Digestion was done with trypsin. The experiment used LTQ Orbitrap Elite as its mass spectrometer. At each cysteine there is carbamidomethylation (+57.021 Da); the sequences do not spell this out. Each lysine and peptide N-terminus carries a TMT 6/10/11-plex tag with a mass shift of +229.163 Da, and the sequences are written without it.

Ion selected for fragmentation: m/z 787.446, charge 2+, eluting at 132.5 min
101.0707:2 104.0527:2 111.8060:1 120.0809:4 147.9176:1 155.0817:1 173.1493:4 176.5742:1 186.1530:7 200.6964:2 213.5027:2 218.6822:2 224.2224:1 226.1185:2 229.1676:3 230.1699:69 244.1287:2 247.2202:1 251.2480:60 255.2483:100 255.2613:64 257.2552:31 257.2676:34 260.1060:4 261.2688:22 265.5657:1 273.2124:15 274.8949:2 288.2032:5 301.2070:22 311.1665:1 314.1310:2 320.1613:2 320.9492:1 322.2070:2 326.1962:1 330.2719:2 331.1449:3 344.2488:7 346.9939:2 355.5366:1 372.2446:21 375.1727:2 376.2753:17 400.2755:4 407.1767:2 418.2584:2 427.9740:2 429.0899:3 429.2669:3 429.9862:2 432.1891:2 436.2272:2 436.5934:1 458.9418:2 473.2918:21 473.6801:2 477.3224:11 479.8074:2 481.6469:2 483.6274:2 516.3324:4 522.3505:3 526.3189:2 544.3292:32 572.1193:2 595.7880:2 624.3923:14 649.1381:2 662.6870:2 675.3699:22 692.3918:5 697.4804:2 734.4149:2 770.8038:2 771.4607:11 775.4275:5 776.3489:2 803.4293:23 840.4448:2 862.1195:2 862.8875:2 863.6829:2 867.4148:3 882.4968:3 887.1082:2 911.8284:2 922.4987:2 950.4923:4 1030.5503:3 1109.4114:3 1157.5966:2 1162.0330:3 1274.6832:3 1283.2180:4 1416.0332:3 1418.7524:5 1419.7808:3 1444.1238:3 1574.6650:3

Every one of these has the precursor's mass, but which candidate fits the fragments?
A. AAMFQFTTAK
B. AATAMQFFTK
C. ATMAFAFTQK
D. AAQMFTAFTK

B, sequence AATAMQFFTK.

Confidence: almost certain
Labelled peaks:
376.28	y1
477.32	y2
624.39	y3
771.46	y4
1030.55	y6
301.21	b1
372.24	b2
473.29	b3
544.33	b4
675.37	b5
803.43	b6
950.49	b7
882.50	y5-NH3
526.32	b4-H2O
273.21	a1
344.25	a2
516.33	a4
775.43	a6
922.50	a7
226.12	int ATA-H2O
244.13	int ATA
331.14	int AMQ
375.17	int ATAM
407.18	int MQF
432.19	int TAMQ
101.07	Imm-Q
104.05	Imm-M
120.08	Imm-F
230.17	whole tag